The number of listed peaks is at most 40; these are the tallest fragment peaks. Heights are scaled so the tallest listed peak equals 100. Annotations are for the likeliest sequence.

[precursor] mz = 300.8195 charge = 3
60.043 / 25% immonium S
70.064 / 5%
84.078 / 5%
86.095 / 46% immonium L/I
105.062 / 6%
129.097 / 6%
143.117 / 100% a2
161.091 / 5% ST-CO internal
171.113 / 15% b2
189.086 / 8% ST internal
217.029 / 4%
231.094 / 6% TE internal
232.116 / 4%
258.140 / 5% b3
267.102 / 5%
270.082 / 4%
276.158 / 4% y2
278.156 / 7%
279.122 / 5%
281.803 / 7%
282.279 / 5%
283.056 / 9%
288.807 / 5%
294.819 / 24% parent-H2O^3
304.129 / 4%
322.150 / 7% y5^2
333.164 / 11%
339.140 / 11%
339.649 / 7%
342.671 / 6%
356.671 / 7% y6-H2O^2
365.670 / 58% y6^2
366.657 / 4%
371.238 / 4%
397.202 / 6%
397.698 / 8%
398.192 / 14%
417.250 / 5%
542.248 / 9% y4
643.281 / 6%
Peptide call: GLSTEHEK
Chance of being right: 75%
Next best: -
Observed mass: 899.437 Da

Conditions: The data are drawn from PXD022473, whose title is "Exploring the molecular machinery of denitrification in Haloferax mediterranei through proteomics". This one is from Haloferax mediterranei ATCC 33500. The sample: strain: R-4 (ATCC 33500); material: membrane fraction (detergent micelles); genotype: wild type; treatment: anaerobic with 50 mM nitrate (denitrifying); time: 6 days anaerobic incubation; medium: 20% salt water with 0.5% yeast extract; extract: Triton X-100 solubilised membrane proteins; method: reversed-phase peptide LC, positive ESI QTOF, Auto MS/MS. Digestion protease: trypsin. Fragmentation by CID.